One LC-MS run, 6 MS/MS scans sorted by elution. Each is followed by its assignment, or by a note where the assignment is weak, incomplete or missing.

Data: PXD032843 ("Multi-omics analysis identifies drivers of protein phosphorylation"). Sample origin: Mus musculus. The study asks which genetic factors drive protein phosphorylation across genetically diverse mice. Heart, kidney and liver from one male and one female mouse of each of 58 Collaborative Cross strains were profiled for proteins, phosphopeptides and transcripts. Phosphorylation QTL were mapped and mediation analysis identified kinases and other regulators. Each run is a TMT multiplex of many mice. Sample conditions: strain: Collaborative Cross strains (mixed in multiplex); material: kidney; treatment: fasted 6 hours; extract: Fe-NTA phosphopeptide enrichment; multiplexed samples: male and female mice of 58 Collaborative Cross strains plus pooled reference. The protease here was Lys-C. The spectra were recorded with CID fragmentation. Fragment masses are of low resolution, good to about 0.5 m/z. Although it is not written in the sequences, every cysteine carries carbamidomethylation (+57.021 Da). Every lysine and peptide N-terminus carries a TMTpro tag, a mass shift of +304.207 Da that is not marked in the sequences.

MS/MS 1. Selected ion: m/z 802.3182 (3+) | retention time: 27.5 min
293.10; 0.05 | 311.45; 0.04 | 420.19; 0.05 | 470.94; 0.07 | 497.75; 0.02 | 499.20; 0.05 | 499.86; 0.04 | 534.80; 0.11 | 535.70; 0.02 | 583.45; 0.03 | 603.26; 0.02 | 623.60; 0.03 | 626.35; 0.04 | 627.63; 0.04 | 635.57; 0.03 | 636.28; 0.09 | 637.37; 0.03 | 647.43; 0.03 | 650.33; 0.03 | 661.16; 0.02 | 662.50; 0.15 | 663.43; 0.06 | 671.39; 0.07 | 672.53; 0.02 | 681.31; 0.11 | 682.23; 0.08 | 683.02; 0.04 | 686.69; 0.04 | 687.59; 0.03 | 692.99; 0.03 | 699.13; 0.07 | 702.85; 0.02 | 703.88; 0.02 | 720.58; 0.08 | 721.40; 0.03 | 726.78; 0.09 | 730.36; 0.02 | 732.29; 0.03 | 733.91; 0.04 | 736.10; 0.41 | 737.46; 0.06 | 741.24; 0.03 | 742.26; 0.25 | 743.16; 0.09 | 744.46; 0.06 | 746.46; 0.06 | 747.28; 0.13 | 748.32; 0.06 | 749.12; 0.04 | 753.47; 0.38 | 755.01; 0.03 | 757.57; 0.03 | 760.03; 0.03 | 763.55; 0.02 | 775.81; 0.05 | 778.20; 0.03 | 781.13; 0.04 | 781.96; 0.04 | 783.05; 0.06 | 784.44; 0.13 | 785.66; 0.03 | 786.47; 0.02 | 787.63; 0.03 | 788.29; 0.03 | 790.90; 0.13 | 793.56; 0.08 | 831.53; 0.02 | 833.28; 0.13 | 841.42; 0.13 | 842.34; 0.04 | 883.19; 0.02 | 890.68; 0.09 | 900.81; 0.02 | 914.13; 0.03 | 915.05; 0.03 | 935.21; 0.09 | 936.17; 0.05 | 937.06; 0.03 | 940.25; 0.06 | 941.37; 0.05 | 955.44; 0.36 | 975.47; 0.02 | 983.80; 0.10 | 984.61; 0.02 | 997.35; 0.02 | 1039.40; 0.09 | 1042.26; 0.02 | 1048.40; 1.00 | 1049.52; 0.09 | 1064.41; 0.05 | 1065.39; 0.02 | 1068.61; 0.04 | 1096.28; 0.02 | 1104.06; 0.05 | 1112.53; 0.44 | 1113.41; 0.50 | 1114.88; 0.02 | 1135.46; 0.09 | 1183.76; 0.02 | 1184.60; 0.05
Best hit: DYEEVGADSAEGDDEGEEY with a sodium ion in place of a proton (+21.982 Da) (unlocalised)
Reliability: toss-up, 40%
Other contenders: nothing close
What each peak is: y5 (626.35); y6 (741.24); y8 (935.21); y9 (1064.41); y10 (1135.46); b1 (420.19); b2 (583.45); b4 (841.42); b7 (1068.61); b7(2+) (534.80); b9(2+) (636.28); b11(2+) (736.10); b13(2+) (833.28); b14(2+) (890.68); b16(2+) (983.80); b17(2+) (1048.40); b18(2+) (1112.53); b10-H2O(2+) (662.50); b11-H2O(2+) (726.78); b17-H2O(2+) or b17-NH3(2+) (1039.40); b4 iso1 (842.34); y8 iso1 (936.17); y9 iso1 (1065.39)

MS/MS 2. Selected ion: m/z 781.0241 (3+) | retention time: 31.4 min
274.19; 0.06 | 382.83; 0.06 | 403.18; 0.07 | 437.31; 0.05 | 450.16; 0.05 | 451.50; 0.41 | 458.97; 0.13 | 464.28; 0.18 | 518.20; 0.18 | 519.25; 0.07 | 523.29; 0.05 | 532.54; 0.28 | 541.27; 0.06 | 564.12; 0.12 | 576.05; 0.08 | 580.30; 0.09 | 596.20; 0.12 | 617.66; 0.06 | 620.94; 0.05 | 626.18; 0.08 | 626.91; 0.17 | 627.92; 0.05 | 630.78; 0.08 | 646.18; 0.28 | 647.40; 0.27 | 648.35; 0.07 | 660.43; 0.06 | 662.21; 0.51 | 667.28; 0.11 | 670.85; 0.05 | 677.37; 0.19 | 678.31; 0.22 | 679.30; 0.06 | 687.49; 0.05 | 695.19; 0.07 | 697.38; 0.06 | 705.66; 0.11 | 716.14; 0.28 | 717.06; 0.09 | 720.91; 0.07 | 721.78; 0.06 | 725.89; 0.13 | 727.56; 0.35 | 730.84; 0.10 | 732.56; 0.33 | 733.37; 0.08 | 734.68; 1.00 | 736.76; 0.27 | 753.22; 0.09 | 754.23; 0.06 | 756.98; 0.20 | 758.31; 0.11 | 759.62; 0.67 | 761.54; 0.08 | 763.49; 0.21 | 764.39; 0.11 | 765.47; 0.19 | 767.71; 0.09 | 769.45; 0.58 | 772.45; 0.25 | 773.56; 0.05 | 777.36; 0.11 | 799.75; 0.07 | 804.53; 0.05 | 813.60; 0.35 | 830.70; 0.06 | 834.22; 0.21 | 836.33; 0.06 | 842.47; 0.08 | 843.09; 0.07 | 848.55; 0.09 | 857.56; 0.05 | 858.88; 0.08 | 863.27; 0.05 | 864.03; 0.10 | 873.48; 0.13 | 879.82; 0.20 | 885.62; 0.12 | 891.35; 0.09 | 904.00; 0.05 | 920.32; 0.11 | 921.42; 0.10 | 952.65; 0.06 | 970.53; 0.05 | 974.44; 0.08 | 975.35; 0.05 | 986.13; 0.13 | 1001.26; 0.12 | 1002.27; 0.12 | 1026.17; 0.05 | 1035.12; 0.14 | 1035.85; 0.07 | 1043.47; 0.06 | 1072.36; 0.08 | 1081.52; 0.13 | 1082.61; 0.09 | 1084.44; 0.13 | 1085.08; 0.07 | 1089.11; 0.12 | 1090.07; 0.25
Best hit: SATLSSTESTAS[Phospho]GMQDEVR
Reliability: toss-up, 50%
Other contenders: SATLSSTES[Phospho]TASGMQDEVR - long shot, 25%; SATLSSTEST[Phospho]ASGMQDEVR - long shot, 20%
Source protein: A-kinase anchor protein 12 (Akap12, Q9WTQ5); Taxon: Mus musculus
What each peak is (top candidate): y2 (274.19); y3 (403.18); y4 (518.20); y5 (646.18); y6 (777.36); y7 (834.22); y8 (1001.26); y9 (1072.36); y11(2+) (630.78); y12(2+) (695.19); b3 (564.12); b4 (677.37); b7 (952.65); b8 (1081.52); b11(2+) (670.85); b14(2+) (848.55); b18-H3PO4(2+) (1035.12); y4 iso1 (519.25); b8 iso1 (1082.61)

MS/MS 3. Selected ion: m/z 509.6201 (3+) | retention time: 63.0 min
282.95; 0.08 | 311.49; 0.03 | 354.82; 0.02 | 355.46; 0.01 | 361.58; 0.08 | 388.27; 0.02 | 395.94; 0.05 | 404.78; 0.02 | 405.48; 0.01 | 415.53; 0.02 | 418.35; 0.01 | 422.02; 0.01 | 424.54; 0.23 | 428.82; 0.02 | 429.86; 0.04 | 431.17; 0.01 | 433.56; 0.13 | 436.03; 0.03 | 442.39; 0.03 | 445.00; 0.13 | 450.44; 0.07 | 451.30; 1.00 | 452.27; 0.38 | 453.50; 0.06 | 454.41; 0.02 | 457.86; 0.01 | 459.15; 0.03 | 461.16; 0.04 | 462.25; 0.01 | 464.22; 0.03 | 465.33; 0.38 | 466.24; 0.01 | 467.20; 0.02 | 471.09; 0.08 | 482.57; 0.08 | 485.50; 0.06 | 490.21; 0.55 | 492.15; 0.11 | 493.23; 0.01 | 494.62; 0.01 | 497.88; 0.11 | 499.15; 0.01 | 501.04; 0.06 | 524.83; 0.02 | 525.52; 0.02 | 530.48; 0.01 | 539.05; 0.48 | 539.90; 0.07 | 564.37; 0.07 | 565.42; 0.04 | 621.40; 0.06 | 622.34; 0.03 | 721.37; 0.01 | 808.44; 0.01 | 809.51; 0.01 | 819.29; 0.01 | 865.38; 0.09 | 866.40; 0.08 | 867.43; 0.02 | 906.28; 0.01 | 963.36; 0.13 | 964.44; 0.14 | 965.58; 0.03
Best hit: LFS[Phospho]SSGLK
Reliability: very likely, 85%
Other contenders: LFSS[Phospho]SGLK - long shot, 15%
Precursor mass error: -1.2 ppm; Source protein: A-kinase anchor protein 12 (Akap12, Q9WTQ5); Taxon: Mus musculus; Residues the ladder does not order: L1-S5
What each peak is (top candidate): y1 (451.30); y2 (564.37); y2(2+) (282.95); y3 (621.40); b6 (963.36); b7(2+) (539.05); b4-H3PO4 (721.37); b5-H3PO4 (808.44); b5-H3PO4(2+) (404.78); b5-H2O(2+) (445.00); b6-H3PO4 (865.38); b6-H3PO4(2+) (433.56); b7-H3PO4(2+) (490.21); y1 iso1 (452.27); y3 iso1 (622.34)

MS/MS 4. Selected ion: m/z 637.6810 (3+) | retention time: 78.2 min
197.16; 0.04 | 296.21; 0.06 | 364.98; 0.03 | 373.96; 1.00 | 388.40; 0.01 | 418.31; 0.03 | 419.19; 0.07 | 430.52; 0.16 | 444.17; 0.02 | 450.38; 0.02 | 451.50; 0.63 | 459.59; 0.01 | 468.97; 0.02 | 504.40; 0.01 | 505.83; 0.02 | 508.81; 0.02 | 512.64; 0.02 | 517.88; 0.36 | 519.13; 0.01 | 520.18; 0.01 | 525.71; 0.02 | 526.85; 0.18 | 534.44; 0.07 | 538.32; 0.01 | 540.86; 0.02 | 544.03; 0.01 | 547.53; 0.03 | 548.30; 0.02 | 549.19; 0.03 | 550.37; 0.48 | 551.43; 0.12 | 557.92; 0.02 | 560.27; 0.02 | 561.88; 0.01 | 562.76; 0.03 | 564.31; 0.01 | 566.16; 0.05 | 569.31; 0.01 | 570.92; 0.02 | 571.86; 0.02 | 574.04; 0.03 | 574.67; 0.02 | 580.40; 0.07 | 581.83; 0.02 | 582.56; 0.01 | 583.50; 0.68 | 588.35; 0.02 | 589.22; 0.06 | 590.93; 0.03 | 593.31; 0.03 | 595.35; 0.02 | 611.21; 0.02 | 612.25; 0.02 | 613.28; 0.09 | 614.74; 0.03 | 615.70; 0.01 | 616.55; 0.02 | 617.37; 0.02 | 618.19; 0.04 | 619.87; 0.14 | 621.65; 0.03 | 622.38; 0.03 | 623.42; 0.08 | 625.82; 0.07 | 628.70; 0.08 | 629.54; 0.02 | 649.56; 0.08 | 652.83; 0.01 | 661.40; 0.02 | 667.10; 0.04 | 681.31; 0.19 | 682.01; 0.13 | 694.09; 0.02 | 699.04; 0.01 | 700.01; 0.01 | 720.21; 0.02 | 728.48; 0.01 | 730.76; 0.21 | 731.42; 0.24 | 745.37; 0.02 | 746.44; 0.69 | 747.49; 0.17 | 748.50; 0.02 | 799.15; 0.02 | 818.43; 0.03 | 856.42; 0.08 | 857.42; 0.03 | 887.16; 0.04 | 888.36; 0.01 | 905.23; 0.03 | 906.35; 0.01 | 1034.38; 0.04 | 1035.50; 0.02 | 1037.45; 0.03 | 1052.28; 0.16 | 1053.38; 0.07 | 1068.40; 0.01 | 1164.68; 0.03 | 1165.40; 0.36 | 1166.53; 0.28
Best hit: TNS[Phospho]MSFLPVVK
Reliability: likely, 80%
Other contenders: TNSMS[Phospho]FLPVVK - long shot, 10%; T[Phospho]NSMSFLPVVK - long shot, 10%
Source protein: Nesprin-2 (Syne2, Q6ZWQ0); Taxon: Mus musculus
What each peak is (top candidate): y1 (451.50); y2 (550.37); y3 (649.56); y4 (746.44); y4(2+) (373.96); y5(2+) (430.52); y7(2+) (547.53); y8(2+) (613.28); b4 (818.43); b5 (905.23); b6 (1052.28); b6(2+) (526.85); b7 (1165.40); b7(2+) (583.50); b9(2+) (681.31); b10(2+) (730.76); b3-H3PO4 (589.22); b6-H2O (1034.38); b6-H2O(2+) (517.88); b7-H3PO4(2+) (534.44); b8-H3PO4 (1164.68); b10-H3PO4(2+) (682.01); y2 iso1 (551.43); y4 iso1 (747.49); b5 iso1 (906.35); b6-H2O iso1 (1035.50); b6 iso1 (1053.38); b7 iso1 (1166.53)

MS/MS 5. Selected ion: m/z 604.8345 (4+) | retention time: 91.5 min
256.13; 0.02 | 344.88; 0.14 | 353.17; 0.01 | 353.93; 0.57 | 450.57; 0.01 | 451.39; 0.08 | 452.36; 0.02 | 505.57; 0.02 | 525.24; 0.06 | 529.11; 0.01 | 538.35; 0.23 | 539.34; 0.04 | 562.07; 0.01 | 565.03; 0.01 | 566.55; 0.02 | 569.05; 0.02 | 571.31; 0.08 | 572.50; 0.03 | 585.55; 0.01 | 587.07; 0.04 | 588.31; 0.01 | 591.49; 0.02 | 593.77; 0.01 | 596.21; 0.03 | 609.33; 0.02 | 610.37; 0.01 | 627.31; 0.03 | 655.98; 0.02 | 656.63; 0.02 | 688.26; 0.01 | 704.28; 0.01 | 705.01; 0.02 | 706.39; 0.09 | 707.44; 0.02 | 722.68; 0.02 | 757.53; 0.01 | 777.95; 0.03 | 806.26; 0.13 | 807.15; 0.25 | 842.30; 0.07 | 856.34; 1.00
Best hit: ILSDVTHS[Phospho]AVFGVPASK
Reliability: likely, 65%
Other contenders: ILSDVT[Phospho]HSAVFGVPASK - long shot, 20%; ILS[Phospho]DVTHSAVFGVPASK - long shot, 10%
Source protein: AP2-associated protein kinase 1 (Aak1, Q3UHJ0); Taxon: Mus musculus
What each peak is (top candidate): y1 (451.39); y2 (538.35); y4 (706.39); y4(2+) (353.93); y13(2+) (842.30); b11(2+) (777.95); b12(2+) (806.26); b13(2+) (856.34); y4-H2O(2+) (344.88); b13-H3PO4(2+) (807.15); y1 iso1 (452.36); y2 iso1 (539.34); y4 iso1 (707.44)

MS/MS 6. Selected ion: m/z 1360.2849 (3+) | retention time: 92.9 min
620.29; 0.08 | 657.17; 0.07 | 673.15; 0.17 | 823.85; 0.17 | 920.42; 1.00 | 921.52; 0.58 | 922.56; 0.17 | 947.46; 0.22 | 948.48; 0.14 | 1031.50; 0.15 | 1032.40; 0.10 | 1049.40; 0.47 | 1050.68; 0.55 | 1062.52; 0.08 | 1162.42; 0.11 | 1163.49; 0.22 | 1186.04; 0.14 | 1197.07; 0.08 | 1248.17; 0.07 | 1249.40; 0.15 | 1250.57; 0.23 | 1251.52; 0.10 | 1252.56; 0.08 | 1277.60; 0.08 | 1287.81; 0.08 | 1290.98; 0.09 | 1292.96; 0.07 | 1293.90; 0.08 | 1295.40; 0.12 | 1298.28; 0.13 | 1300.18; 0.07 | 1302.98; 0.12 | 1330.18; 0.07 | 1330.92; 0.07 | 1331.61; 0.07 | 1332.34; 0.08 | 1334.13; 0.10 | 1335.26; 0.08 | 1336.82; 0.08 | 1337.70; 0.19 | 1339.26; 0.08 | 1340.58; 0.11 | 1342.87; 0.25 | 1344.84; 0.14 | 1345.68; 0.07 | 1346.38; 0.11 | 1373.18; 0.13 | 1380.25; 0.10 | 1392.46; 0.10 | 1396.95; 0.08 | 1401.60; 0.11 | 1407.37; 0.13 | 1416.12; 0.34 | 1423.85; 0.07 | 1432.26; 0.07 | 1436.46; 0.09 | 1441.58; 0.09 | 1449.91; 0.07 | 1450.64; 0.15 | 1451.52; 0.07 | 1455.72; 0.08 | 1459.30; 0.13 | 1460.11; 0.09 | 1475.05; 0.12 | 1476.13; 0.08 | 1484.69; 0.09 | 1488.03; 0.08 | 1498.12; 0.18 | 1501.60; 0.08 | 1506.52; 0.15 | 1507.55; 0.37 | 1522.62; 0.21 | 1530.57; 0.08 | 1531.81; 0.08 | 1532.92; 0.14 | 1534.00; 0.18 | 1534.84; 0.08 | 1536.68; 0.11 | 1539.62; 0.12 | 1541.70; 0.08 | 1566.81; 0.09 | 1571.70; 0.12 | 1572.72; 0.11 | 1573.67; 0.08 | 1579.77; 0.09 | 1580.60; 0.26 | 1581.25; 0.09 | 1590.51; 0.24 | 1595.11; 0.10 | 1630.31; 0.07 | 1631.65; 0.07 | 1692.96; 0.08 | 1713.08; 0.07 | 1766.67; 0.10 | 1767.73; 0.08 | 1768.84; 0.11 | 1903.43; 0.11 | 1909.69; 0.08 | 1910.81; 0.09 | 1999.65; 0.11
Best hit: DTVNNVDTSSS[Phospho]DFTMLQEMEEASLEPENEK picked at isotope +1
Reliability: long shot, 35%
Other contenders: DTVNNVDTSSSDFT[Phospho]MLQEMEEASLEPENEK picked at isotope +1 - long shot, 30%; DTVNNVDTSS[Phospho]SDFTMLQEMEEASLEPENEK picked at isotope +1 - long shot, 15%; DTVNNVDTS[Phospho]SSDFTMLQEMEEASLEPENEK picked at isotope +1 - long shot, 10%
Source protein: Scaffold attachment factor B1 (Safb, D3YXK2); Taxon: Mus musculus
What each peak is (top candidate): y5 (920.42); y6 (1049.40); y7 (1162.42); y8 (1249.40); y19(2+) (1287.81); b3 (620.29); b6 (947.46); b7 (1062.52); b8 (1163.49); b10 (1337.70); b13 (1766.67); b25(2+) (1579.77); b21-H3PO4(2+) (1330.92); b25-H3PO4(2+) (1530.57); y6-H2O or y15-H2O(2+) (1031.50); b9 or b19(2+) (1250.57); y5 iso1 (921.52); b6 iso1 (948.48); b13 iso1 (1767.73)